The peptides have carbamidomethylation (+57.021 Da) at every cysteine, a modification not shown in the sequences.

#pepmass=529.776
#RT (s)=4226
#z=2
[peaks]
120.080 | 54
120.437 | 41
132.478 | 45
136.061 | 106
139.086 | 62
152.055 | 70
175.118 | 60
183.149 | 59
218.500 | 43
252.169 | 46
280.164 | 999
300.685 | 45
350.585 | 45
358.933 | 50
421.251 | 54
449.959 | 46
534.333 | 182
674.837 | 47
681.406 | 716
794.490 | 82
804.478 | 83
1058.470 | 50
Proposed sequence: S[Phospho]PLFIFVR
Match confidence: high, 99%
Modified residues: phosphorylation on S1; Chemical formula: C49H76N11O13P; Monoisotopic mass: 1057.5362 Da; Backbone bonds with an ion: 5 of 7; Protein: Bcl-2-like protein 11 (Bcl2l11, O54918); Protein's organism: Mus musculus; Precursor neutral mass: 1057.537 Da
Annotated peaks: 120.080 is imm. F | 175.118 is y1 | 280.164 is b3-H3PO4 | 421.251 is y3 | 534.333 is y4 | 681.406 is y5 | 794.490 is y6

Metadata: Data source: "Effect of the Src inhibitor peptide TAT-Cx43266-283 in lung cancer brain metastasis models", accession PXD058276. Species of origin: Mus musculus. Conditions of this sample: extract: phosphopeptides (titanium dioxide enrichment). Proteins were subjected to digestion with trypsin. The spectra were recorded on Q Exactive.